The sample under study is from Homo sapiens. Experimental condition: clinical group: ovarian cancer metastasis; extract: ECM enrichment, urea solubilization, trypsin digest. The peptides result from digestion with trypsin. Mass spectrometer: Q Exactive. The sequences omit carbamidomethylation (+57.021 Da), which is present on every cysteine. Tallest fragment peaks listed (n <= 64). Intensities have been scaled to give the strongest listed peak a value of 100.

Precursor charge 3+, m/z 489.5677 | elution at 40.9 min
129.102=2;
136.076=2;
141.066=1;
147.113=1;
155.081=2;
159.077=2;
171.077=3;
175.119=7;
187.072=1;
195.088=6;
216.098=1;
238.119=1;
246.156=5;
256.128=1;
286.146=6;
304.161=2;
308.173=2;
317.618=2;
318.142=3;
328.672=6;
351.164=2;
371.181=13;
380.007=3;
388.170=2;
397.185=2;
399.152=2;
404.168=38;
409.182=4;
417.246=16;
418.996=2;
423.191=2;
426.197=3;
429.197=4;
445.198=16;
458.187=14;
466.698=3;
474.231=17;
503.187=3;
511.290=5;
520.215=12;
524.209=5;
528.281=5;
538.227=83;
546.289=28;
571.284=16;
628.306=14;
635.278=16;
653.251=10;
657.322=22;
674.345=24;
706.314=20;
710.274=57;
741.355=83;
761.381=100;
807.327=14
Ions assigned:
mz,ion
175.119,y1 +R
304.161,y2 +E
417.246,y3 +I
546.289,y4 +E
674.345,y5 +Q
761.381,y6 +S
195.088,b2 +GH
308.173,b3 +L
538.227,b5 +DD
635.278,b6 +P
318.142,b6^2
706.314,b7 +A
286.146,y2-H2O
528.281,y4-H2O
657.322,y5-NH3
328.672,y5-H2O^2
520.215,b5-H2O
388.170,b8-H2O^2
141.066,int(AS-H2O)
159.077,int(AS)
216.098,int(SQ)
238.119,int(PAS-H2O)
256.128,int(PAS)
399.152,int(DDPA)
Candidate peptides:
#1 GHLDDPASQEIER [99%]
PTMs: none | Theoretical neutral mass: 1465.6797 Da | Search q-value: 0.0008 | From protein: Aconitate hydratase, mitochondrial (ACO2, Q99798) | Organism: Homo sapiens | Observed mass: 1465.681 Da | Peptide ends: one end was not made by the enzyme | Residues whose order the peaks leave open: G1-H2